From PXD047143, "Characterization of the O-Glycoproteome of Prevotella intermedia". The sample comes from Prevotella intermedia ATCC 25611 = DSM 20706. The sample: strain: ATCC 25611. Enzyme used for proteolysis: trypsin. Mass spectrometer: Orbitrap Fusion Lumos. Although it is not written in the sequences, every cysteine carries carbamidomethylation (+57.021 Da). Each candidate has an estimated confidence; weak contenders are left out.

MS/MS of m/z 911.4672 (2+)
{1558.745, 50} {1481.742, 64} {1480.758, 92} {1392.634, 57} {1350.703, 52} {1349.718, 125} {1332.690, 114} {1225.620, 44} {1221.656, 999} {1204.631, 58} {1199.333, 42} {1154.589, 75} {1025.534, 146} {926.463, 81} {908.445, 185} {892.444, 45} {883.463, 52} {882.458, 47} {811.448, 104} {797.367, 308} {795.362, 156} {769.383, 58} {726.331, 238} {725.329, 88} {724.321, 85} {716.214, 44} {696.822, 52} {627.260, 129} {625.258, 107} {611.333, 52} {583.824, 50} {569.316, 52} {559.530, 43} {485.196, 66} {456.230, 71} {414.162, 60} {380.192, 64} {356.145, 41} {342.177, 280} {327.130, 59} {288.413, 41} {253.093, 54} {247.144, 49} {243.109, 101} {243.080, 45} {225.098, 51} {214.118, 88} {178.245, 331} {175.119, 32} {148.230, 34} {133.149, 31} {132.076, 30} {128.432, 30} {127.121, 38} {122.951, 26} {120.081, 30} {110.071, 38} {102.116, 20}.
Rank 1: VNQMQPVVDEIISHGR
Chance of being right: 0.99
Matched intensity: 44%; Bonds covered: 10 of 15; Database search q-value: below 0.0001; Observed mass: 1820.920 Da
Fragment assignments: 110.07 -> H immonium; 175.12 -> y1; 214.12 -> b2; 225.10 -> internal SH; 243.11 -> internal NQ; 342.18 -> b3; 456.23 -> y4; 569.32 -> y5; 611.33 -> y11^2; 811.45 -> y7; 926.46 -> y8; 1025.53 -> y9; 1204.63 -> y11-NH3; 1221.66 -> y11; 1332.69 -> y12-NH3; 1349.72 -> y12; 1480.76 -> y13